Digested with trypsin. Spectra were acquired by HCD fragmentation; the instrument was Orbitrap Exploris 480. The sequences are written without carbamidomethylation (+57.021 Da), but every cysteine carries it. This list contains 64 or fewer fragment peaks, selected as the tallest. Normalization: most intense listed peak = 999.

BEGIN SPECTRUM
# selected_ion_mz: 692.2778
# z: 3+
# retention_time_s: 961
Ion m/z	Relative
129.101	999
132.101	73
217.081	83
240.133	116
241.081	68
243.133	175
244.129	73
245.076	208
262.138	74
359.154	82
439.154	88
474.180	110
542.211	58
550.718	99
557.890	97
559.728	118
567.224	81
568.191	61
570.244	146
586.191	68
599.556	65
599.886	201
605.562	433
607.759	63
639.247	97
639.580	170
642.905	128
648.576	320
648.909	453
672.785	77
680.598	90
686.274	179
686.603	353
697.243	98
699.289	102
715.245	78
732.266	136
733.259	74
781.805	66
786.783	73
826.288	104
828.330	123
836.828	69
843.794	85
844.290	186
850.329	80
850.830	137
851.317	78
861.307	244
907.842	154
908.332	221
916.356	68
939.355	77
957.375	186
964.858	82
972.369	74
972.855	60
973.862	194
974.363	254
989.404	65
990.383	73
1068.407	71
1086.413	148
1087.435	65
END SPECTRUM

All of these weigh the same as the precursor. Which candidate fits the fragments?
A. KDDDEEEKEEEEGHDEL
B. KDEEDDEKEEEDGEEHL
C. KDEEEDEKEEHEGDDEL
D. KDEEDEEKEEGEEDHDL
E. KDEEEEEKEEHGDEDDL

Answer: A

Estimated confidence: very strong
Fragment ions: y1 132.101, y5 570.244, y6 699.289, y7 828.330, y8 957.375, y9 1086.413, y10++ 607.759, y15++ 916.356, y16++ 973.862, b2 244.129, b3 359.154, b4 474.180, b6 732.266, b7 861.307, b8 989.404, b9++ 559.728, b13++ 781.805, b14++ 850.329, b15++ 907.842, b16++ 972.369, y2-H2O 243.133, y8-H2O 939.355, y9-H2O 1068.407, y16-H2O++ 964.858, b5-NH3 586.191, b6-NH3 715.245, b7-NH3 844.290, b9-H2O++ 550.718, p-H2O+++ 686.274, p-NH3+++ 686.603, internal DE-CO 217.081, internal DE 245.076, internal EGHD 439.154, b14++ iso1 850.830, y16++ iso1 974.363